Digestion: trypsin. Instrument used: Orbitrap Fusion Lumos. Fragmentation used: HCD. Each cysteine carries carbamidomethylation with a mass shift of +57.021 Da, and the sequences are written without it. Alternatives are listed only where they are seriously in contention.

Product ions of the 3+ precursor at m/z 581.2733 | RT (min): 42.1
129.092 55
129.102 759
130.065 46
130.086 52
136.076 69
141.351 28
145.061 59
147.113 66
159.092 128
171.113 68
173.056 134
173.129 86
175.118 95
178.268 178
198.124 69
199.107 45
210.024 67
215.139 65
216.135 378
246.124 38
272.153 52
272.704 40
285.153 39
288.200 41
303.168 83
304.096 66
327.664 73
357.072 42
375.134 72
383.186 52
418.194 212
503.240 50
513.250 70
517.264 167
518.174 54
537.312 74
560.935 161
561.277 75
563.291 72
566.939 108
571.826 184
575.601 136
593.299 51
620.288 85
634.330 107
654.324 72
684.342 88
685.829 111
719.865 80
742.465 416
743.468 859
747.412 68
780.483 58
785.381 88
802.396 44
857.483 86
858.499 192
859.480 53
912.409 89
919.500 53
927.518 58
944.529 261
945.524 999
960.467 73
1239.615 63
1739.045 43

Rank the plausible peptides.
(+43.01)-EMAKDVIEEHGPSEK
Match confidence: 90%

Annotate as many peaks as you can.
y1-H2O = 129.102 | y5 = 517.264 | parent-NH3+++ = 575.601 | b1 = 173.056 | y8 = 912.409 | y12++ = 684.342 | y14++ = 785.381 | y11++ = 620.288 | y13++ = 719.865 | y6++ = 327.664 | y6 = 654.324 | b3 = 375.134 | y9++ = 513.250 | y1 = 147.113 | b2 = 304.096 | a1 = 145.061 | y7-H2O++ = 383.186 | y1-NH3 = 130.086

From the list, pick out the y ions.
y1, y5, y6, y8, y9, y11, y12, y13 and y14.

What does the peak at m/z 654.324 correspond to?
The annotation at m/z 654.324 is y6, which stands for the last 6 residues (HGPSEK), charge 1+.

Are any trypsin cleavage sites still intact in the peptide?
Yes, 1: after K4.

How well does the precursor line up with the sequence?
Using the theoretical m/z of 581.2736, one obtains an error of -0.5 ppm.